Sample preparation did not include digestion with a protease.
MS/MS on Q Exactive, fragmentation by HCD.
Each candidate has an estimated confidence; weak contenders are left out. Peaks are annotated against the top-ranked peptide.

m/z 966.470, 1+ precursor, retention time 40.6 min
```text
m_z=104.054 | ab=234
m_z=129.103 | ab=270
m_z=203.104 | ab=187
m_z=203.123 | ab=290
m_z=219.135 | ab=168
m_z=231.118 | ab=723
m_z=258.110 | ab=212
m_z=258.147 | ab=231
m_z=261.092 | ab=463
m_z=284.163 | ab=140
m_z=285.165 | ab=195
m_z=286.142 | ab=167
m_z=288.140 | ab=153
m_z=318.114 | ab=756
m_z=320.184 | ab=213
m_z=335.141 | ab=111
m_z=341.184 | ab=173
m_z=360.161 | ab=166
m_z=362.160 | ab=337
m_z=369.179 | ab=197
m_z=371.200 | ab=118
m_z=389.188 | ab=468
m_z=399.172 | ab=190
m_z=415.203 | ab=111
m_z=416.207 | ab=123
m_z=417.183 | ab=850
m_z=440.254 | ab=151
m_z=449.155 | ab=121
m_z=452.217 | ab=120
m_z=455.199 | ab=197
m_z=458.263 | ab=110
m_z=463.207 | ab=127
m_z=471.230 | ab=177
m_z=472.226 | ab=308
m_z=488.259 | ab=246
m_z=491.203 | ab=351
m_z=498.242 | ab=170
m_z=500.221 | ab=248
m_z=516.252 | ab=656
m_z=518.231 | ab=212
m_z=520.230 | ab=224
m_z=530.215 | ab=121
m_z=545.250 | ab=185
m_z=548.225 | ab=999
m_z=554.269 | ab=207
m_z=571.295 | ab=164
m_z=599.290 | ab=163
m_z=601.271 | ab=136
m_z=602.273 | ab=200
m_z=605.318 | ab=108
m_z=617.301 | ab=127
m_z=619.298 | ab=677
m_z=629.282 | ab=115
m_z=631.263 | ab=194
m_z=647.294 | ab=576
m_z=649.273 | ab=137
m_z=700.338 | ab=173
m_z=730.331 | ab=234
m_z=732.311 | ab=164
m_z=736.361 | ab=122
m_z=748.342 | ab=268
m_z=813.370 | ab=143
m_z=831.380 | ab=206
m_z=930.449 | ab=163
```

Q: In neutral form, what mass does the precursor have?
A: 965.463 Da, from (m/z − 1.00728) × 1.

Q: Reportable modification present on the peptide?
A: None to report.

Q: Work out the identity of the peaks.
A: 219.135 y2 +TV, 320.184 y3 +T, 605.318 y6 +EGV, 736.361 y7 +M, 231.118 b2 +MV, 362.160 b3 +M, 491.203 b4 +E, 548.225 b5 +G, 647.294 b6 +V, 748.342 b7 +T, 458.263 y5-H2O, 530.215 b5-H2O, 629.282 b6-H2O, 730.331 b7-H2O, 831.380 b8-H2O, 203.123 a2, 463.207 a4, 520.230 a5, 619.298 a6, 258.147 internal-GVT, 286.142 internal-EGV, 318.114 internal-MEG, 360.161 internal-VME, 417.183 internal-VMEG, 104.054 immonium M

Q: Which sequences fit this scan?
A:
1. MVMEGVTTV - 99%